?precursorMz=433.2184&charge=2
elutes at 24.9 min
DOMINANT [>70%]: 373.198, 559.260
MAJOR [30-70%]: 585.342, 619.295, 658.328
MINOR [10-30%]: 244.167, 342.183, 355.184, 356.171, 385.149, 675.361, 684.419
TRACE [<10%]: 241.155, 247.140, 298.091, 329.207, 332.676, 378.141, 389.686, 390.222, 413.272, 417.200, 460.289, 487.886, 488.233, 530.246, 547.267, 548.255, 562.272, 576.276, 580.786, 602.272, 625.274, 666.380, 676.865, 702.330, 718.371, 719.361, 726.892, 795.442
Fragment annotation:
548.255	y6+
619.295	y7+
718.371	y8+
247.140	b2+
602.272	y7-NH3+
Candidate peptides:
- FVAGAGGMR (confidence 0.90)
PTMs: none
Theoretical neutral mass: 864.4276 Da
Matched intensity: 16%
Bonds covered: 3 of 8
From protein: Asparagine synthetase domain-containing protein (B7Z12_20210, A0A258CRP3)

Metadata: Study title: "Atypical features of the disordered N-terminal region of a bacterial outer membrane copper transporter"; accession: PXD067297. The sample derives from Caulobacter vibrioides NA1000. Proteolysis was carried out with trypsin. Instrument: timsTOF Pro.